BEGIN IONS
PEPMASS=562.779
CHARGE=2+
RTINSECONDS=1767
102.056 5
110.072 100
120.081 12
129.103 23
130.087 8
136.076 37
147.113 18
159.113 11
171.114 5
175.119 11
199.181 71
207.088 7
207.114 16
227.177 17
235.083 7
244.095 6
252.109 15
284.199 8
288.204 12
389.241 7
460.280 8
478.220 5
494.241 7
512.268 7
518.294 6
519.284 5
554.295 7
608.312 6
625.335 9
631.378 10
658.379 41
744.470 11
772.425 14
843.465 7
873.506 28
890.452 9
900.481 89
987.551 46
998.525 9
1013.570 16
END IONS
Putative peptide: AYGELITN(+0.98)DK, 45%; none of these, 55%
Neutral mass: 1123.543 Da
Annotated peaks: y1 = 147.113 | y4 = 478.220 | y8 = 890.452 | y1-18 = 129.103 | y1-17 = 130.087 | a2 = 207.114 | Imm-E = 102.056 | Imm-Y = 136.076

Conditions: Organism(s): Saccharomyces cerevisiae. Percoll-gradient purified mitochondria from YPGlyA-grown cells, guanidine lysis, acetone precipitation, tryptic digestion; Evosep One with Orbitrap Exploris 480, DDA positive mode; searches include phosphoadenosine (HKSTY) and phosphorylation variable modifications. Recorded for this sample: material: mitochondria; genotype: fmp40 deletion; method: Orbitrap Exploris 480, DDA positive mode. Digest: trypsin. Fragmentation type: HCD.